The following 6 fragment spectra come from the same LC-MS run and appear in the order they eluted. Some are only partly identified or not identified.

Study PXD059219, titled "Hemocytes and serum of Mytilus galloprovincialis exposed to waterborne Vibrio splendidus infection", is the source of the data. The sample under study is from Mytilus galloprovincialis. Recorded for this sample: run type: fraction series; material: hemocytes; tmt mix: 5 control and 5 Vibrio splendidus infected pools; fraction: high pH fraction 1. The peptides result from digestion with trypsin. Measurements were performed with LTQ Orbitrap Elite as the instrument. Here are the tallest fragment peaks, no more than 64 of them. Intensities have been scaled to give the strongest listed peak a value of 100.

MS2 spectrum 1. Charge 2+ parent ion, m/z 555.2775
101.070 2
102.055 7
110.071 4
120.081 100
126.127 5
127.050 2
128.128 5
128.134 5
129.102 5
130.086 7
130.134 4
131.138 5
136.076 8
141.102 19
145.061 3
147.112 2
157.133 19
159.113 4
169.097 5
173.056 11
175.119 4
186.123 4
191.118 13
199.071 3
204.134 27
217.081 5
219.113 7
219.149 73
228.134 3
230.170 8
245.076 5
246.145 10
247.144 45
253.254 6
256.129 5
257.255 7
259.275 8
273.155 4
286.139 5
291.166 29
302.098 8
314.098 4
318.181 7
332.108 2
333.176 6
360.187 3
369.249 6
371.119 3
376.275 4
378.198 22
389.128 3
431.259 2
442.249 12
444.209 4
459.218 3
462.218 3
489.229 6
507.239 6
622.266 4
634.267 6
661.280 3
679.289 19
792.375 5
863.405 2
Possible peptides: not identified

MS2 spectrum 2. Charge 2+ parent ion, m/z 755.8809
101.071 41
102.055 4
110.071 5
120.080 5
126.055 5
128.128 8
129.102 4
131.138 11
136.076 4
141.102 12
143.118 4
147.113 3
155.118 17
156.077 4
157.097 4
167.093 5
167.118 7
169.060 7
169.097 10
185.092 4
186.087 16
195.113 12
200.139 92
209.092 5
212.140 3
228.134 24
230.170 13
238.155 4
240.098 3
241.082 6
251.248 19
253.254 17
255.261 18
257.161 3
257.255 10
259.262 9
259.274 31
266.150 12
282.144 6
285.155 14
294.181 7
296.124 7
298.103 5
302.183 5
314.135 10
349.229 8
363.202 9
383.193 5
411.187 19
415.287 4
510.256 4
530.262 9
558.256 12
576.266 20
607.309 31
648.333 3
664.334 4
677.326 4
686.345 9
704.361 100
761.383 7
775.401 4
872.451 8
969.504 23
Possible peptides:
- (cam)-AVGQEPPAPPSEFK [favoured]
Assigned peaks:
101.071 41 a1
102.055 4 imm(E)
110.071 5 ?
120.080 5 imm(F)
126.055 5 ?
128.128 8 ?
129.102 4 y1-H2O
131.138 11 ?
136.076 4 ?
141.102 12 PA-CO internal
143.118 4 ?
147.113 3 y1
155.118 17 ?
156.077 4 ?
157.097 4 VG internal
167.093 5 ?
167.118 7 PP-CO internal
169.060 7 ?
169.097 10 PA internal
185.092 4 PS internal
186.087 16 GQ internal
195.113 12 PP internal
200.139 92 a2
209.092 5 ?
212.140 3 ?
228.134 24 b2
230.170 13 ?
238.155 4 ?
240.098 3 ?
241.082 6 ?
251.248 19 ?
253.254 17 ?
255.261 18 ?
257.161 3 a3
257.255 10 ?
259.262 9 ?
259.274 31 ?
266.150 12 PPA internal
282.144 6 PPS internal
285.155 14 b3
294.181 7 y2
296.124 7 PSE-H2O internal
298.103 5 ?
302.183 5 ?
314.135 10 PSE internal
349.229 8 ?
363.202 9 PPAP internal
383.193 5 ?
411.187 19 PPSE internal
415.287 4 ?
510.256 4 y4
530.262 9 ?
558.256 12 PPSEF internal
576.266 20 ?
607.309 31 y5
648.333 3 ?
664.334 4 ?
677.326 4 ?
686.345 9 y6-H2O
704.361 100 y6
761.383 7 ?
775.401 4 y7
872.451 8 y8
969.504 23 y9

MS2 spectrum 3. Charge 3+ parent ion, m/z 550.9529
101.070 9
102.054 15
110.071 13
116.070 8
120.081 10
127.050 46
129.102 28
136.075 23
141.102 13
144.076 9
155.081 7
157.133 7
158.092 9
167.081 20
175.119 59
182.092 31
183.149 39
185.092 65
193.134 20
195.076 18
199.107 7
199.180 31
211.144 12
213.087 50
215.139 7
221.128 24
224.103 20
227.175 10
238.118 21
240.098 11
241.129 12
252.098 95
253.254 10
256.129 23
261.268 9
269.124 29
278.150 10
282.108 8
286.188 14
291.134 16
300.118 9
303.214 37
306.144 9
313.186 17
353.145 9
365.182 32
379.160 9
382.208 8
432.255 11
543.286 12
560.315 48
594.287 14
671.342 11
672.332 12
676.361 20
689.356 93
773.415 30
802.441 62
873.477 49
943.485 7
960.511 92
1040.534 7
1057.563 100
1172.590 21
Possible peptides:
- (cam)-NPLPDPSAIEQEKR [favoured]
Assigned peaks:
101.070 9 imm(Q)
102.054 15 imm(E)
110.071 13 ?
116.070 8 ?
120.081 10 ?
127.050 46 ?
129.102 28 ?
136.075 23 ?
141.102 13 ?
144.076 9 a1
155.081 7 ?
157.133 7 ?
158.092 9 y1-NH3
167.081 20 PS-H2O internal
175.119 59 y1
182.092 31 ?
183.149 39 PL-CO internal
185.092 65 PS internal
193.134 20 ?
195.076 18 ?
199.107 7 ?
199.180 31 ?
211.144 12 PL internal
213.087 50 PD internal
215.139 7 ?
221.128 24 ?
224.103 20 ?
227.175 10 ?
238.118 21 PSA-H2O internal
240.098 11 ?
241.129 12 a2
252.098 95 b2-NH3
253.254 10 ?
256.129 23 PSA internal
261.268 9 ?
269.124 29 b2
278.150 10 ?
282.108 8 DPS-H2O internal
286.188 14 y2-NH3
291.134 16 ?
300.118 9 DPS internal
303.214 37 y2
306.144 9 ?
313.186 17 ?
353.145 9 ?
365.182 32 b3-NH3
379.160 9 ?
382.208 8 b3
432.255 11 y3
543.286 12 y4-NH3
560.315 48 y4
594.287 14 b5
671.342 11 y5-H2O
672.332 12 y5-NH3
676.361 20 ?
689.356 93 y5
773.415 30 ?
802.441 62 y6
873.477 49 y7
943.485 7 y8-NH3
960.511 92 y8
1040.534 7 y9-NH3
1057.563 100 y9
1172.590 21 y10

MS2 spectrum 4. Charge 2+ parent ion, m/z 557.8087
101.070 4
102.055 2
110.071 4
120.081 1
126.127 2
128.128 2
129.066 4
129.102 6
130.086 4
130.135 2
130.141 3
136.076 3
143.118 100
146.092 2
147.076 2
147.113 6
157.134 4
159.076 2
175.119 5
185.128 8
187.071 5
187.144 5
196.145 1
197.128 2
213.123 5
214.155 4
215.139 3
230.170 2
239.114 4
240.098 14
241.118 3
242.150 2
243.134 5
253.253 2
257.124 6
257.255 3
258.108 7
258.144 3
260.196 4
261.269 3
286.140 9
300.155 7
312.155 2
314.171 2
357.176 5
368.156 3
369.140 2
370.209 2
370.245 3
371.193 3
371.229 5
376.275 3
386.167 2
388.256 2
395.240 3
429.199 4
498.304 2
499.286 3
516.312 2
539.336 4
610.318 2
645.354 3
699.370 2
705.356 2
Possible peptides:
- (cam)-IDALEQQLK [favoured]
- ID(cam)ALEQQLK [outside chance]
Assigned peaks (first sequence):
101.070 4 imm(Q)
102.055 2 imm(E)
110.071 4 ?
120.081 1 ?
126.127 2 ?
128.128 2 ?
129.066 4 ?
129.102 6 y1-H2O
130.086 4 y1-NH3
130.135 2 ?
130.141 3 ?
136.076 3 ?
143.118 100 a1
146.092 2 ?
147.076 2 ?
147.113 6 y1
157.134 4 AL-CO internal
159.076 2 DA-CO internal
175.119 5 ?
185.128 8 AL internal
187.071 5 DA internal
187.144 5 ?
196.145 1 ?
197.128 2 ?
213.123 5 ?
214.155 4 QL-CO internal
215.139 3 LE-CO internal
230.170 2 ?
239.114 4 ?
240.098 14 EQ-H2O internal
241.118 3 ?
242.150 2 QL internal
243.134 5 LE internal
253.253 2 ?
257.124 6 QQ internal
257.255 3 ?
258.108 7 EQ internal
258.144 3 a2
260.196 4 y2
261.269 3 ?
286.140 9 b2
300.155 7 DAL internal
312.155 2 ?
314.171 2 ALE internal
357.176 5 b3
368.156 3 EQQ-H2O internal
369.140 2 ?
370.209 2 QQL internal
370.245 3 y3-H2O
371.193 3 LEQ internal
371.229 5 y3-NH3
376.275 3 ?
386.167 2 EQQ internal
388.256 2 y3
395.240 3 ?
429.199 4 DALE internal
498.304 2 y4-H2O
499.286 3 y4-NH3
516.312 2 y4
539.336 4 ?
610.318 2 ?
645.354 3 y5
699.370 2 ?
705.356 2 ?

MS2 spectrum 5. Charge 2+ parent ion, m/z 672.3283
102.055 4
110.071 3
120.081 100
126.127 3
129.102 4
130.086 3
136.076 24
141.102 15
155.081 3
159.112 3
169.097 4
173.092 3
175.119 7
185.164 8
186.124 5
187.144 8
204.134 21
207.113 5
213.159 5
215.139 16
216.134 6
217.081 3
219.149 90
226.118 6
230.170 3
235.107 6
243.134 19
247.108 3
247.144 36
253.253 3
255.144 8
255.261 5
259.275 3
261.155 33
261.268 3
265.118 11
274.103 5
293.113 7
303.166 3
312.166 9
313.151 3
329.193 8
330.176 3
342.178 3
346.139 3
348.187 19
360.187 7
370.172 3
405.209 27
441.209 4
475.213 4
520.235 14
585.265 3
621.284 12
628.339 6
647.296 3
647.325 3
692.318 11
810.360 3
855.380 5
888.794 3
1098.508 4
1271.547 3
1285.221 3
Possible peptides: no reliable match

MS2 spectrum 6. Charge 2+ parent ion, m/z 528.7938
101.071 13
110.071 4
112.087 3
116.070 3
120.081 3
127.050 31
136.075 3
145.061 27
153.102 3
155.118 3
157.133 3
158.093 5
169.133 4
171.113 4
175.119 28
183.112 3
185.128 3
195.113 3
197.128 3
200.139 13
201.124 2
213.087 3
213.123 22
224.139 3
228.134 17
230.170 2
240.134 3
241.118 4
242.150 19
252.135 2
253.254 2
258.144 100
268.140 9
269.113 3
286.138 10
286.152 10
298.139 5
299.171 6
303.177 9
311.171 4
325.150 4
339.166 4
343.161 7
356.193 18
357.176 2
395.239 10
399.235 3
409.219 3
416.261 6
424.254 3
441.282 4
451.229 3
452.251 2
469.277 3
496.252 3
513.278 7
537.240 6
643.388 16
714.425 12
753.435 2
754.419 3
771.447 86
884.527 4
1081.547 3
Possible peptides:
- (cam)-DLGAINIQR [uncertain]
- D(cam)LGAINIQR [uncertain]
Assigned peaks (first sequence):
101.071 13 imm(Q)
110.071 4 ?
112.087 3 imm(R-NH3)
116.070 3 ?
120.081 3 ?
127.050 31 ?
136.075 3 ?
145.061 27 a1
153.102 3 ?
155.118 3 ?
157.133 3 AI-CO internal
158.093 5 y1-NH3
169.133 4 ?
171.113 4 LG internal
175.119 28 y1
183.112 3 ?
185.128 3 AI internal
195.113 3 ?
197.128 3 ?
200.139 13 IN-CO internal
201.124 2 ?
213.087 3 ?
213.123 22 ?
224.139 3 ?
228.134 17 IN internal
230.170 2 ?
240.134 3 ?
241.118 4 ?
242.150 19 IQ internal
252.135 2 ?
253.254 2 ?
258.144 100 a2
268.140 9 ?
269.113 3 ?
286.138 10 b2
286.152 10 y2-NH3
298.139 5 ?
299.171 6 AIN internal
303.177 9 y2
311.171 4 ?
325.150 4 b3-H2O
339.166 4 ?
343.161 7 b3
356.193 18 NIQ internal
357.176 2 ?
395.239 10 ?
399.235 3 y3-NH3
409.219 3 ?
416.261 6 y3
424.254 3 ?
441.282 4 ?
451.229 3 ?
452.251 2 ?
469.277 3 INIQ internal
496.252 3 ?
513.278 7 y4-NH3
537.240 6 ?
643.388 16 y5
714.425 12 y6
753.435 2 ?
754.419 3 ?
771.447 86 y7
884.527 4 y8
1081.547 3 ?